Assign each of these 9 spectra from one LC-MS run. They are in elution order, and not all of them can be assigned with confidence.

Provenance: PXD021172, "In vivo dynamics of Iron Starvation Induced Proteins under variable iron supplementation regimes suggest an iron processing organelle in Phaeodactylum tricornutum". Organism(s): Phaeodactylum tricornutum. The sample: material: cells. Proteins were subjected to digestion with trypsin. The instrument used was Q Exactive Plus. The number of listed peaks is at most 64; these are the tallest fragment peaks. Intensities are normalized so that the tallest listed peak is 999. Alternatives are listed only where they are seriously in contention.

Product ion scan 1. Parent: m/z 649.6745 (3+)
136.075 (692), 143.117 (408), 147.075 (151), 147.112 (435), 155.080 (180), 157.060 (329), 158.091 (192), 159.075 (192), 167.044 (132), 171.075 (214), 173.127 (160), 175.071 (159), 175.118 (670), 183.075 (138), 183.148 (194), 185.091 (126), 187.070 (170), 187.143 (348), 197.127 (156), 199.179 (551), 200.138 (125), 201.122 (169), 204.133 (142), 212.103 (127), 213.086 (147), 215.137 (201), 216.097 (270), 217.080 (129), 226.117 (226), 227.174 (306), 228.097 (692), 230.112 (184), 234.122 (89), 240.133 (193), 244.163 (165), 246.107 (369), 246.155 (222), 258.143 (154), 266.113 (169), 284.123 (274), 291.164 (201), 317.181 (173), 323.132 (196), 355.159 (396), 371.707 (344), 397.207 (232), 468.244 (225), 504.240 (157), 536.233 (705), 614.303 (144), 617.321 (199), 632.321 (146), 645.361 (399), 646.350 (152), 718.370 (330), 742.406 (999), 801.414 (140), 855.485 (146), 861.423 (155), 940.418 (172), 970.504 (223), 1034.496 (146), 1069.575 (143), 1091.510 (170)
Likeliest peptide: SSAVSETSKVDLPPSAVGSK as its M+1 isotope (prob. 0.99)
Modifications: none
Monoisotopic mass: 1945.0004 Da
Source protein: Uncharacterized protein (PTTT1_LOCUS47399, A0A8J9SF99)
Location: 280-299
Order not shown by the fragments: S5-K9, P14-V17, G18-S19
Ions assigned:
136.075 692 none
143.117 408 none
147.075 151 a2
147.112 435 y1
155.080 180 none
157.060 329 b2-H2O
158.091 192 none
159.075 192 none
167.044 132 none
171.075 214 none
173.127 160 none
175.071 159 b2
175.118 670 none
183.075 138 none
183.148 194 none
185.091 126 none
187.070 170 none
187.143 348 none
197.127 156 none
199.179 551 none
200.138 125 none
201.122 169 none
204.133 142 none
212.103 127 none
213.086 147 none
215.137 201 none
216.097 270 none
217.080 129 none
226.117 226 none
227.174 306 none
228.097 692 b3-H2O
230.112 184 none
234.122 89 none
240.133 193 int SAV-H2O
244.163 165 none
246.107 369 b3
246.155 222 none
258.143 154 int SAV
266.113 169 none
284.123 274 none
291.164 201 y3
317.181 173 int TSK
323.132 196 none
355.159 396 none
371.707 344 y8++
397.207 232 none
468.244 225 none
504.240 157 none
536.233 705 none
614.303 144 none
617.321 199 none
632.321 146 none
645.361 399 y7
646.350 152 none
718.370 330 none
742.406 999 y8
801.414 140 y16++
855.485 146 y9
861.423 155 none
940.418 172 none
970.504 223 y10
1034.496 146 none
1069.575 143 y11
1091.510 170 b11

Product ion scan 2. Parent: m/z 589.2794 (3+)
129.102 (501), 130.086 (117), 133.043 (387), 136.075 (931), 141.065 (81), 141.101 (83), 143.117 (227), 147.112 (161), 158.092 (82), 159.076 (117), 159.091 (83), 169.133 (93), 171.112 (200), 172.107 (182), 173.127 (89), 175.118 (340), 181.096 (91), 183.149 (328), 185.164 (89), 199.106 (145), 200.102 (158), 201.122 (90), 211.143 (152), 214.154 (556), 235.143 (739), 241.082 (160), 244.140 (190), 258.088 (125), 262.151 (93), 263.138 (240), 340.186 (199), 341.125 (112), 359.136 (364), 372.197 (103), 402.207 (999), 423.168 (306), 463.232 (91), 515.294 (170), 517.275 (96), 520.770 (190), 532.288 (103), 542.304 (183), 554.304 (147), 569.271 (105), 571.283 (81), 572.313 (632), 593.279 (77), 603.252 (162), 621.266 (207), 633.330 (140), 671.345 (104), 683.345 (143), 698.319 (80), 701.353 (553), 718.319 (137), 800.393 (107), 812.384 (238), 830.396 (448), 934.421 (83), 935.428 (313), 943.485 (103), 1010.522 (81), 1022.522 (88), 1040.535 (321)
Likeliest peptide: YVC[+57.0215]PTPIEE[+57.0215]GIGMSR (prob. 0.35); YVC[+57.0215]PTPIE[+57.0215]EGIGMSR (prob. 0.25); YVC[+57.0215]PTPIEEGIGM[+57.0215]SR (prob. 0.10)
Too few site-determining ions to place the modification firmly.
Ions assigned (best match):
129.102 501 none
130.086 117 none
133.043 387 immonium C(cam)
136.075 931 immonium Y
141.065 81 none
141.101 83 none
143.117 227 none
147.112 161 none
158.092 82 y1-NH3
159.076 117 none
159.091 83 none
169.133 93 none
171.112 200 none
172.107 182 none
173.127 89 none
175.118 340 y1
181.096 91 none
183.149 328 none
185.164 89 none
199.106 145 none
200.102 158 none
201.122 90 none
211.143 152 none
214.154 556 none
235.143 739 a2
241.082 160 none
244.140 190 y2-H2O
258.088 125 none
262.151 93 y2
263.138 240 b2
340.186 199 int PIE
341.125 112 int C[+57.0215]PT-H2O
359.136 364 int C[+57.0215]PT
372.197 103 none
402.207 999 none
423.168 306 b3
463.232 91 none
515.294 170 none
517.275 96 none
520.770 190 none
532.288 103 none
542.304 183 none
554.304 147 none
569.271 105 none
571.283 81 none
572.313 632 none
593.279 77 none
603.252 162 b5-H2O
621.266 207 b5
633.330 140 none
671.345 104 none
683.345 143 none
698.319 80 none
701.353 553 none
718.319 137 b6
800.393 107 none
812.384 238 none
830.396 448 none
934.421 83 none
935.428 313 y8
943.485 103 none
1010.522 81 none
1022.522 88 none
1040.535 321 none

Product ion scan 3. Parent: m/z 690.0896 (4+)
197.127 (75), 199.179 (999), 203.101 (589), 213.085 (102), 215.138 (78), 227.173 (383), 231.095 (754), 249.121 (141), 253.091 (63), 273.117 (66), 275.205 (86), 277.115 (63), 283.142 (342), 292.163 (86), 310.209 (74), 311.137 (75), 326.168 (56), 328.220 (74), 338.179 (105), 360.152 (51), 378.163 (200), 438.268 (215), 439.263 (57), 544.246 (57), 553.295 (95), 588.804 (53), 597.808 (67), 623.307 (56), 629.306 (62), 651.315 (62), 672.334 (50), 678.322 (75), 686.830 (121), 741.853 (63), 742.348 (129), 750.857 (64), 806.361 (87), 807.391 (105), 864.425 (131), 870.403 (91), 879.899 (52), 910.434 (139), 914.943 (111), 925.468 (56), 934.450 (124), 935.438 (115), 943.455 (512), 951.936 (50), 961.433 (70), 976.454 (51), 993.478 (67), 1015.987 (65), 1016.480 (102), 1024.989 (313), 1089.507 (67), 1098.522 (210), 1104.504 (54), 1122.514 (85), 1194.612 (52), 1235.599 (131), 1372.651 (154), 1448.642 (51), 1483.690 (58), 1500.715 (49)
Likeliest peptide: LLTEFYGTNIQH[+57.0215]IEMGYHDYKK (prob. 0.15); LLTEFYGTNIQHIEM[+57.0215]GYHDYKK (prob. 0.05); LLTEFYGTNIQHIE[+57.0215]MGYHDYKK (prob. 0.05); LLTE[+57.0215]FYGTNIQHIEMGYHDYKK (prob. 0.05)
Too few site-determining ions to place the modification firmly.
Ions assigned (best match):
197.127 75 none
199.179 999 a2
203.101 589 none
213.085 102 none
215.138 78 none
227.173 383 b2
231.095 754 none
249.121 141 none
253.091 63 none
273.117 66 int GTN
275.205 86 y2
277.115 63 none
283.142 342 none
292.163 86 none
310.209 74 b3-H2O
311.137 75 none
326.168 56 none
328.220 74 b3
338.179 105 none
360.152 51 int TEF-H2O
378.163 200 int TEF
438.268 215 y3
439.263 57 none
544.246 57 int HDYK
553.295 95 y4
588.804 53 none
597.808 67 none
623.307 56 none
629.306 62 none
651.315 62 none
672.334 50 y5-H2O
678.322 75 none
686.830 121 none
741.853 63 none
742.348 129 none
750.857 64 none
806.361 87 none
807.391 105 none
864.425 131 none
870.403 91 none
879.899 52 none
910.434 139 y7
914.943 111 none
925.468 56 b8
934.450 124 none
935.438 115 none
943.455 512 none
951.936 50 none
961.433 70 none
976.454 51 none
993.478 67 none
1015.987 65 none
1016.480 102 none
1024.989 313 none
1089.507 67 none
1098.522 210 none
1104.504 54 none
1122.514 85 none
1194.612 52 none
1235.599 131 none
1372.651 154 none
1448.642 51 none
1483.690 58 none
1500.715 49 none

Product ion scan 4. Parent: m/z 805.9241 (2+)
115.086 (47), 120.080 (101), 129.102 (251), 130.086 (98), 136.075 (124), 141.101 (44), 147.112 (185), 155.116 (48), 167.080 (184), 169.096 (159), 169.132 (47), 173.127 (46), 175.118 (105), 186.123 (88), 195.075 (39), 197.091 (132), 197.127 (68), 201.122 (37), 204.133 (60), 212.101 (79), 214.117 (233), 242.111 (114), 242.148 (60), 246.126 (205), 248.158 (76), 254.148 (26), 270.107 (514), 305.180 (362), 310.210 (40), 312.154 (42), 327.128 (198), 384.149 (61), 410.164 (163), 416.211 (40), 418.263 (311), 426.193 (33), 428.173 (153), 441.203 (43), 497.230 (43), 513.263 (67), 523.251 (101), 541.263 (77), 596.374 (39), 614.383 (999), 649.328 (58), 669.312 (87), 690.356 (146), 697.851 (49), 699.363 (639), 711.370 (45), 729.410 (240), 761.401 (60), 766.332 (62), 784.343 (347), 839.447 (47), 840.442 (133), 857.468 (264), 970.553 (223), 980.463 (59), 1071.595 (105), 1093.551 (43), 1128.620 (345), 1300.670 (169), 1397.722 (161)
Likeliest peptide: VNPD[+57.0215]GTIQDPVLGTK (prob. 0.75)
Ions assigned:
115.086 47 none
120.080 101 none
129.102 251 y1-H2O
130.086 98 y1-NH3
136.075 124 none
141.101 44 none
147.112 185 y1
155.116 48 none
167.080 184 none
169.096 159 none
169.132 47 int PV-CO
173.127 46 none
175.118 105 none
186.123 88 a2
195.075 39 none
197.091 132 b2-NH3
197.127 68 int PV
201.122 37 none
204.133 60 none
212.101 79 int NP
214.117 233 b2
242.111 114 int PD[+57.0215]-CO
242.148 60 int IQ
246.126 205 none
248.158 76 y2
254.148 26 none
270.107 514 int PD[+57.0215]
305.180 362 y3
310.210 40 int PVL
312.154 42 int DPV
327.128 198 int PD[+57.0215]G
384.149 61 int NPD[+57.0215]
410.164 163 none
416.211 40 none
418.263 311 y4
426.193 33 none
428.173 153 int PD[+57.0215]GT
441.203 43 none
497.230 43 none
513.263 67 none
523.251 101 none
541.263 77 none
596.374 39 y6-H2O
614.383 999 y6
649.328 58 none
669.312 87 int PD[+57.0215]GTIQ
690.356 146 y13-H2O++
697.851 49 none
699.363 639 y13++
711.370 45 none
729.410 240 y7
761.401 60 none
766.332 62 none
784.343 347 none
839.447 47 none
840.442 133 y8-NH3
857.468 264 y8
970.553 223 y9
980.463 59 none
1071.595 105 y10
1093.551 43 none
1128.620 345 y11
1300.670 169 y12
1397.722 161 y13

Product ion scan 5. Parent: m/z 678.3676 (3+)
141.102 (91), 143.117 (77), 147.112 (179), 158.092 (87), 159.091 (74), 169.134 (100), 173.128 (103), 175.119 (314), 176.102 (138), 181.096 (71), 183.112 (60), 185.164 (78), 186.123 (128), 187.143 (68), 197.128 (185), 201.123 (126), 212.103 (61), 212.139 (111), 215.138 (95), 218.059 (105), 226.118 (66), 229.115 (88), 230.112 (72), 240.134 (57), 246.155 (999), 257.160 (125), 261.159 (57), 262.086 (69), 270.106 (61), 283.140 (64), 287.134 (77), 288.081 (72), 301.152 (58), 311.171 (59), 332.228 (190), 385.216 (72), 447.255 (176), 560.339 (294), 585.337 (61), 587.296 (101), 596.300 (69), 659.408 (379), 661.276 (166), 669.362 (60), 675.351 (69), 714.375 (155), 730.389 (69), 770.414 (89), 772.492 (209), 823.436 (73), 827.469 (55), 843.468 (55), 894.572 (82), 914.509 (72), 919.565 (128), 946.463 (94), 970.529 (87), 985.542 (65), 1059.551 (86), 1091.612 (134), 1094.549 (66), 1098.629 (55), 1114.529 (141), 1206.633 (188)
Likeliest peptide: [+57.0215]-AKQTVEIDGDFLVLDGKK (prob. 0.70)
Ions assigned:
141.102 91 none
143.117 77 none
147.112 179 y1
158.092 87 none
159.091 74 none
169.134 100 none
173.128 103 none
175.119 314 none
176.102 138 none
181.096 71 none
183.112 60 none
185.164 78 none
186.123 128 none
187.143 68 none
197.128 185 none
201.123 126 none
212.103 61 none
212.139 111 none
215.138 95 none
218.059 105 none
226.118 66 none
229.115 88 none
230.112 72 none
240.134 57 b2-NH3
246.155 999 none
257.160 125 b2
261.159 57 none
262.086 69 none
270.106 61 none
283.140 64 none
287.134 77 none
288.081 72 int DGD
301.152 58 int DGK
311.171 59 none
332.228 190 y3
385.216 72 b3
447.255 176 y4
560.339 294 y5
585.337 61 b5
587.296 101 none
596.300 69 none
659.408 379 y6
661.276 166 none
669.362 60 none
675.351 69 none
714.375 155 b6
730.389 69 none
770.414 89 none
772.492 209 y7
823.436 73 none
827.469 55 b7
843.468 55 none
894.572 82 none
914.509 72 none
919.565 128 y8
946.463 94 none
970.529 87 none
985.542 65 none
1059.551 86 none
1091.612 134 y10
1094.549 66 none
1098.629 55 none
1114.529 141 b10
1206.633 188 y11

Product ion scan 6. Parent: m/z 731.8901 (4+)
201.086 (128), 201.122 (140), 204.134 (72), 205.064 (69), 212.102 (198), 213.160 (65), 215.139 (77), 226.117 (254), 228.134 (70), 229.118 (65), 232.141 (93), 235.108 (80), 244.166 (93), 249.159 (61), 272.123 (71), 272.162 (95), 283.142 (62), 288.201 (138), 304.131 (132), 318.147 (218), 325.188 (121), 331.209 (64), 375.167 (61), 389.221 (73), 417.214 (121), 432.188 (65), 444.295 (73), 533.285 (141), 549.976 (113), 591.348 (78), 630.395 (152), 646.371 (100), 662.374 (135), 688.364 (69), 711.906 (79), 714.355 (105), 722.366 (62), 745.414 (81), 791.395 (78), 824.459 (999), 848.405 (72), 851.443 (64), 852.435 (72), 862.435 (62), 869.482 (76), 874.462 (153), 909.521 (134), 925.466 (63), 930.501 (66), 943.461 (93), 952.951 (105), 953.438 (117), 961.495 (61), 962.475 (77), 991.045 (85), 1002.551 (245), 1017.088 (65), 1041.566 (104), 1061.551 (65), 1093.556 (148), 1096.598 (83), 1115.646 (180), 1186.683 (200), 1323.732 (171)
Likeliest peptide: LGM[+15.9949]VVDTPNYGIPQVHAIKEDSVLVGR as its M+1 isotope (prob. 0.99)
Modifications: oxidation on M3
Monoisotopic mass: 2922.5273 Da
Source protein: PDZ domain-containing protein (PHATRDRAFT_42501, B7FRI1)
Location: 676-702
Order not shown by the fragments: L1-M3, V5-T7, P8-N9, G11-I12, P13-Q14, S22-V23, G26-R27
Ions assigned:
201.086 128 none
201.122 140 none
204.134 72 none
205.064 69 int GM[+15.9949]
212.102 198 int PN
213.160 65 int VL
215.139 77 none
226.117 254 int PQ
228.134 70 int QV
229.118 65 none
232.141 93 y2
235.108 80 none
244.166 93 none
249.159 61 none
272.123 71 none
272.162 95 none
283.142 62 none
288.201 138 none
304.131 132 int GM[+15.9949]V
318.147 218 b3
325.188 121 int PQV
331.209 64 y3
375.167 61 int PNY
389.221 73 a4
417.214 121 b4
432.188 65 int PNYG
444.295 73 y4
533.285 141 int PQVHA
549.976 113 y15+++
591.348 78 none
630.395 152 y6
646.371 100 int PQVHAI
662.374 135 y12++
688.364 69 none
711.906 79 y13++
714.355 105 b7-H2O
722.366 62 none
745.414 81 y7
791.395 78 none
824.459 999 y15++
848.405 72 none
851.443 64 none
852.435 72 none
862.435 62 none
869.482 76 y24+++
874.462 153 y8
909.521 134 y17++
925.466 63 none
930.501 66 none
943.461 93 b9
952.951 105 none
953.438 117 none
961.495 61 b18++
962.475 77 none
991.045 85 y18++
1002.551 245 y9
1017.088 65 none
1041.566 104 none
1061.551 65 none
1093.556 148 none
1096.598 83 y20++
1115.646 180 y10
1186.683 200 y11
1323.732 171 y12

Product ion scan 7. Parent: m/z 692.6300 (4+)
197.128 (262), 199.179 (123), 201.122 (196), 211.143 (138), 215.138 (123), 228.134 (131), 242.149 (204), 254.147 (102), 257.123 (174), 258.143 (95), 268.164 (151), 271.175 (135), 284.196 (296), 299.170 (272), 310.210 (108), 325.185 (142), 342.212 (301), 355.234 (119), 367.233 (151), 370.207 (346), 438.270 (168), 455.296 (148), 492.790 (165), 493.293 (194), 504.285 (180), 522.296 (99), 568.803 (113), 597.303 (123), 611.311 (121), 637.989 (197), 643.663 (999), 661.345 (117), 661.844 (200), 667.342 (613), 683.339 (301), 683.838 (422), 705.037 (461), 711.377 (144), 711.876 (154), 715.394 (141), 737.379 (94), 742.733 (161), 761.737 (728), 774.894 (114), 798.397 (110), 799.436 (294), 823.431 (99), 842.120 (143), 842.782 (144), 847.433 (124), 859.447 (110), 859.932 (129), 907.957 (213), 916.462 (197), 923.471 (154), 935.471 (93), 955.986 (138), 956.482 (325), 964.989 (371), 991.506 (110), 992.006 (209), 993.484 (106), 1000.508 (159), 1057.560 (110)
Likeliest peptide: AGLGAIGLIAPPPTDREESIREFVTR as its M+2 isotope (prob. 0.99)
Modifications: none
Monoisotopic mass: 2764.4872 Da
Source protein: Protoporphyrinogen oxidase (PPO, B7GDU9)
Location: 174-199
Order not shown by the fragments: A1-L3, P12-D15, R16-E17, S19-E22, F23-R26
Ions assigned:
197.128 262 none
199.179 123 none
201.122 196 int SI
211.143 138 none
215.138 123 none
228.134 131 int GLG
242.149 204 b3
254.147 102 none
257.123 174 none
258.143 95 none
268.164 151 none
271.175 135 a4
284.196 296 int IGL
299.170 272 b4
310.210 108 none
325.185 142 none
342.212 301 a5
355.234 119 int LGAI
367.233 151 none
370.207 346 b5
438.270 168 none
455.296 148 none
492.790 165 none
493.293 194 none
504.285 180 y8++
522.296 99 y4
568.803 113 y9++
597.303 123 none
611.311 121 y15+++
637.989 197 none
643.663 999 y16+++
661.345 117 none
661.844 200 none
667.342 613 y17+++
683.339 301 none
683.838 422 none
705.037 461 y18+++
711.377 144 y11++
711.876 154 y11++ M+1
715.394 141 none
737.379 94 none
742.733 161 y19+++
761.737 728 y20+++
774.894 114 none
798.397 110 none
799.436 294 y21+++
823.431 99 none
842.120 143 y23+++
842.782 144 none
847.433 124 none
859.447 110 none
859.932 129 none
907.957 213 y15-NH3++
916.462 197 y15++
923.471 154 none
935.471 93 none
955.986 138 y16-H2O++
956.482 325 y16-NH3++
964.989 371 y16++
991.506 110 y17-H2O++
992.006 209 y17-NH3++
993.484 106 none
1000.508 159 y17++
1057.560 110 none

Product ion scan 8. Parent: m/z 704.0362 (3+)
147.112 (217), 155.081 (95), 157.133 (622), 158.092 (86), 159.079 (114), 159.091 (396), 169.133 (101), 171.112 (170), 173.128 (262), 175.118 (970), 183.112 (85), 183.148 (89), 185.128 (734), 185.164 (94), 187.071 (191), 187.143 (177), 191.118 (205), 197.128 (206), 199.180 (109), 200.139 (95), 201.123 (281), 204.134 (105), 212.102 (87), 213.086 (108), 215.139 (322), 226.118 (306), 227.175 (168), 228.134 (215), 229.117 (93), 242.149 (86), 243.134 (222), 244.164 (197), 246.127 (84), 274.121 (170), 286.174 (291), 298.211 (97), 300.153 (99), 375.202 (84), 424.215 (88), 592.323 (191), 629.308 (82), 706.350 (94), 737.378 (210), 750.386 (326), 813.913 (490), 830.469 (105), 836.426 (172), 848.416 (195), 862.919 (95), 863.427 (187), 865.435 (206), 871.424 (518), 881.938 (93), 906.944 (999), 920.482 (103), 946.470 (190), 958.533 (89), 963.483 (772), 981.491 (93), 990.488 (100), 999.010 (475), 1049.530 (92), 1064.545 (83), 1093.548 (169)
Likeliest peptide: IAIADNTVIQEGLGQYNIR plus a sodium ion in place of a proton (+21.982 Da), site not determined (prob. 0.35)
Ions assigned:
147.112 217 none
155.081 95 none
157.133 622 a2
158.092 86 y1-NH3
159.079 114 none
159.091 396 none
169.133 101 none
171.112 170 int GL
173.128 262 int TV-CO
175.118 970 y1
183.112 85 int TV-H2O
183.148 89 none
185.128 734 b2
185.164 94 none
187.071 191 int AD
187.143 177 none
191.118 205 none
197.128 206 none
199.180 109 none
200.139 95 int NI-CO
201.123 281 int TV
204.134 105 none
212.102 87 none
213.086 108 none
215.139 322 none
226.118 306 none
227.175 168 none
228.134 215 int NI
229.117 93 none
242.149 86 int IQ
243.134 222 none
244.164 197 none
246.127 84 none
274.121 170 none
286.174 291 none
298.211 97 b3
300.153 99 int IAD
375.202 84 none
424.215 88 none
592.323 191 none
629.308 82 none
706.350 94 none
737.378 210 none
750.386 326 y6
813.913 490 y14++
830.469 105 none
836.426 172 none
848.416 195 none
862.919 95 none
863.427 187 none
865.435 206 none
871.424 518 y15++
881.938 93 none
906.944 999 y16++
920.482 103 none
946.470 190 none
958.533 89 none
963.483 772 y17++
981.491 93 none
990.488 100 y18-NH3++
999.010 475 y18++
1049.530 92 none
1064.545 83 none
1093.548 169 none

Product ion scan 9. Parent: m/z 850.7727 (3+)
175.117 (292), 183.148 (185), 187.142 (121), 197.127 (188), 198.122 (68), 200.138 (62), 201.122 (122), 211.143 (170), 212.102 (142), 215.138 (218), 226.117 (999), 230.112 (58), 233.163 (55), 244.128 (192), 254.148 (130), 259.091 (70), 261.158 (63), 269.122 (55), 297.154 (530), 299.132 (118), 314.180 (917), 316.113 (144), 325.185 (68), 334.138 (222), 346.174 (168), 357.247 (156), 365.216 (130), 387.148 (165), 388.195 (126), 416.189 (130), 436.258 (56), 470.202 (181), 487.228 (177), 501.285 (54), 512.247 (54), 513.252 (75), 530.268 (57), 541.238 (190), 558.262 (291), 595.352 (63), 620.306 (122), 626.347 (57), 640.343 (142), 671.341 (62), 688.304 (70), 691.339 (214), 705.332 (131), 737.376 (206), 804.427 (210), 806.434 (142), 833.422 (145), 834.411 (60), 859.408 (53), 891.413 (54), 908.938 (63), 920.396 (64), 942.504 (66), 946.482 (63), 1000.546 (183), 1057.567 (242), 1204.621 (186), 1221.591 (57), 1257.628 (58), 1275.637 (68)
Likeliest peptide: ITPSNIGYQEEIFGPVLAC[+57.0215]LEAK as its M+1 isotope (prob. 0.90)
Modifications: carbamidomethylation on C19
Monoisotopic mass: 2548.2883 Da
Source protein: methylmalonate-semialdehyde dehydrogenase (CoA acylating) (PTTT1_LOCUS16600, A0A8J9S4K0)
Location: 410-432
Order not shown by the fragments: I1-T2, P3-I6, G7-I12, P15-V16, C19-K23
Ions assigned:
175.117 292 none
183.148 185 none
187.142 121 a2
197.127 188 b2-H2O
198.122 68 none
200.138 62 y2-H2O
201.122 122 y2-NH3
211.143 170 none
212.102 142 none
215.138 218 b2
226.117 999 none
230.112 58 none
233.163 55 none
244.128 192 none
254.148 130 int GPV
259.091 70 none
261.158 63 none
269.122 55 none
297.154 530 none
299.132 118 int PSN
314.180 917 none
316.113 144 none
325.185 68 none
334.138 222 none
346.174 168 y6++
357.247 156 none
365.216 130 none
387.148 165 int QEE
388.195 126 none
416.189 130 none
436.258 56 none
470.202 181 none
487.228 177 none
501.285 54 none
512.247 54 none
513.252 75 none
530.268 57 none
541.238 190 none
558.262 291 none
595.352 63 none
620.306 122 y5
626.347 57 b6
640.343 142 none
671.341 62 none
688.304 70 none
691.339 214 y6
705.332 131 none
737.376 206 none
804.427 210 y7
806.434 142 none
833.422 145 none
834.411 60 none
859.408 53 none
891.413 54 none
908.938 63 none
920.396 64 none
942.504 66 none
946.482 63 none
1000.546 183 y9
1057.567 242 y10
1204.621 186 y11
1221.591 57 none
1257.628 58 none
1275.637 68 none